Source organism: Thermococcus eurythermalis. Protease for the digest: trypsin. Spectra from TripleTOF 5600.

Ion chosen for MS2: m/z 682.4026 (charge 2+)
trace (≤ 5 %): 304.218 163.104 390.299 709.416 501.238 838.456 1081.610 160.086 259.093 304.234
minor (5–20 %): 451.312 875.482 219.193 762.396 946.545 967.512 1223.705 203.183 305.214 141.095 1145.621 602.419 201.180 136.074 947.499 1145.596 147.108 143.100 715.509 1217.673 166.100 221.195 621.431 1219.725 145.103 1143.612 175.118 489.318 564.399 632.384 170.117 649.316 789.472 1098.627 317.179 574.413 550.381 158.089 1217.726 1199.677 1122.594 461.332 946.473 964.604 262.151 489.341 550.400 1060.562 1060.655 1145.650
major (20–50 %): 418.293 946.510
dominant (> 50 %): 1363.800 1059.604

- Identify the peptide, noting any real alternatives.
  * [+304.2054]-LALLMNTQR, 0.99

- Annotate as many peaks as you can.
  158.089: y1-NH3+, 175.118: y1+, 305.214: tag ion, 390.299: a1+, 418.293: b1+, 461.332: a2+, 489.341: b2+, 501.238: y4-NH3+, 574.413: a3+, 602.419: b3+, 649.316: y5+, 715.509: b4+, 762.396: y6+, 875.482: y7+, 946.510: y8+, 1363.800: precursor+

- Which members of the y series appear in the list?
  y1, y5, y6, y7 and y8.

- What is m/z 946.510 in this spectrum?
  That's y8+ at m/z 946.510, in other words the last 8 residues (ALLMNTQR), charge 1+.

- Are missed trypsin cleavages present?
  Count: 0.

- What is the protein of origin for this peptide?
  Uncharacterized protein (TEU_04700, A0A097QT98), residues 213 to 221.